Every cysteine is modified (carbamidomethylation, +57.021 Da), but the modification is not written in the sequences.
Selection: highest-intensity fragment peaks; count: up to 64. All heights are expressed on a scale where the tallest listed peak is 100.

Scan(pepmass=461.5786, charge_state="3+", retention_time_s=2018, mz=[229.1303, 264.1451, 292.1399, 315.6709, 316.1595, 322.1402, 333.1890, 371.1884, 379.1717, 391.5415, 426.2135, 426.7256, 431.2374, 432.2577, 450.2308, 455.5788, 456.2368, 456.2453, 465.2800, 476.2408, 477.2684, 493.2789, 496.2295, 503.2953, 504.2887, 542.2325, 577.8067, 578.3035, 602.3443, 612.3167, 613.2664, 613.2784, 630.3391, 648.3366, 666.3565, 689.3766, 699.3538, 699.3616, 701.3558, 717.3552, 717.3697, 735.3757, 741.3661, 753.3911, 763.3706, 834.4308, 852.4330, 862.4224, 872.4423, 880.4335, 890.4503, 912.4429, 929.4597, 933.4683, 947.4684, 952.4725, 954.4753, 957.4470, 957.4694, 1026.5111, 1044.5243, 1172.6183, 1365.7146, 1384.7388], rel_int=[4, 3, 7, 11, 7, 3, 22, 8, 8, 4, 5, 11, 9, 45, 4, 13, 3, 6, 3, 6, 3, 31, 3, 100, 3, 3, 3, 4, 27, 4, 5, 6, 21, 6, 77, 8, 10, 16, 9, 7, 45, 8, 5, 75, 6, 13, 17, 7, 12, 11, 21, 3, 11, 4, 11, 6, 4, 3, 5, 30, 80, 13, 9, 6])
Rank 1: (pyro)-QVKPGHSYAVSAR
Confidence: secure
Lower-ranked matches: none
Mods: cyclisation to pyroglutamate on the N-terminus
Monoisotopic mass: 1381.7102 Da
Matched intensity: 81%
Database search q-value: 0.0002
Residues the ladder does not order: Q1-V2, S11-R13
Peaks accounted for: 333.1890 = y3, 432.2577 = y4, 503.2953 = y5, 666.3565 = y6, 753.3911 = y7, 890.4503 = y8, 947.4684 = y9, 1044.5243 = y10, 1172.6183 = y11, 493.2789 = b5, 630.3391 = b6, 315.6709 = b6^2+, 717.3697 = b7, 880.4335 = b8, 476.2408 = b9^2+, 229.1303 = y2-NH3, 316.1595 = y3-NH3, 735.3757 = y7-H2O, 872.4423 = y8-H2O, 929.4597 = y9-H2O, 1026.5111 = y10-H2O, 577.8067 = y11-H2O^2+, 578.3035 = y11-NH3^2+, 699.3538 = b7-H2O, 862.4224 = b8-H2O, 933.4683 = b9-H2O, 465.2800 = a5, 602.3443 = a6, 689.3766 = a7, 852.4330 = a8, 455.5788 = precursor-H2O^3+, 292.1399 = PGH internal, 322.1402 = SYA internal, 379.1717 = PGHS internal, 613.2784 = PGHSYA internal

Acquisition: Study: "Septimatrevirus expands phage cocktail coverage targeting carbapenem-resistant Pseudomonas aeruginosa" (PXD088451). The sample was digested using trypsin. Instrument: timsTOF HT.